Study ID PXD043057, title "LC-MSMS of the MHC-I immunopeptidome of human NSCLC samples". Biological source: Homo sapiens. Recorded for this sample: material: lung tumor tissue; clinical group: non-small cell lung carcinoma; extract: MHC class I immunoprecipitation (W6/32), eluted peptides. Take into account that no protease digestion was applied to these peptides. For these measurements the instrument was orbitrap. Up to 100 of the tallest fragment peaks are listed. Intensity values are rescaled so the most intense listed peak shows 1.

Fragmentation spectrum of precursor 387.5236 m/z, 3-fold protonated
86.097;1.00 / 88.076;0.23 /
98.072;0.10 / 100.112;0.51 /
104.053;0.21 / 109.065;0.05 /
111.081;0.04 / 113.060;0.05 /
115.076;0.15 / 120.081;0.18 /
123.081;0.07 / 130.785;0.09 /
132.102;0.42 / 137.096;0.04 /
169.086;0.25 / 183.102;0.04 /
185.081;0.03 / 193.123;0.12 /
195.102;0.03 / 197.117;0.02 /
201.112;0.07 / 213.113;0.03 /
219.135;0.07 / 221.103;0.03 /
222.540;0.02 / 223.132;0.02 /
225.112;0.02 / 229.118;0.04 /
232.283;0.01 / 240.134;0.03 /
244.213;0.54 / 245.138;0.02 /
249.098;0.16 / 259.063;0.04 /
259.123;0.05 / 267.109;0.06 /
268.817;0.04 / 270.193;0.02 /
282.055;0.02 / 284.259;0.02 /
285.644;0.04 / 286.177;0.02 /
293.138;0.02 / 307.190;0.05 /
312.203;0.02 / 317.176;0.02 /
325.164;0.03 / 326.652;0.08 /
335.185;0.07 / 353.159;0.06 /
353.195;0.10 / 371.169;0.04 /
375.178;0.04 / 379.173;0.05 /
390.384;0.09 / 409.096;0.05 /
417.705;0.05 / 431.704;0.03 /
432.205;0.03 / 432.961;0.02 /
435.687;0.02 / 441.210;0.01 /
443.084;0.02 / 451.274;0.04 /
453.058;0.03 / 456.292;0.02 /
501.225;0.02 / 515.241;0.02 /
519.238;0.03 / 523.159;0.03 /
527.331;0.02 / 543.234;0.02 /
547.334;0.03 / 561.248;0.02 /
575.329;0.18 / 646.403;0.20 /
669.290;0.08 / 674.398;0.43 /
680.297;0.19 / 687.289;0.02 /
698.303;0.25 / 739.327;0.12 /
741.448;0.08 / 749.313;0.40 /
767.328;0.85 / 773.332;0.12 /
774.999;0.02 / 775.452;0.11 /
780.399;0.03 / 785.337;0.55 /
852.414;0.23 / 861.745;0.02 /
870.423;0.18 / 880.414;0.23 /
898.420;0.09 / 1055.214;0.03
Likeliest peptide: EHFFHSLML
Reliability: 99%
Close rivals: none found
Mods: none | Molecular formula: C55H77N13O13S | Calculated monoisotopic mass: 1159.5485 Da | Precursor error: +0.4 ppm | Share of listed intensity explained: 43% | Bonds covered: 6 of 8 | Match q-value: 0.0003 | Order not shown by the fragments: E1-H2
Identified fragments:
mz,ion
132.102,y1
267.109,b2
561.248,b4
698.303,b5
785.337,b6
898.420,b7
515.241,b8^2+
249.098,b2-H2O
543.234,b4-H2O
680.297,b5-H2O
767.328,b6-H2O
880.414,b7-H2O
870.423,a7
432.205,internal-HFF
519.238,internal-FFHS
86.097,immonium L/I
104.053,immonium M
120.081,immonium F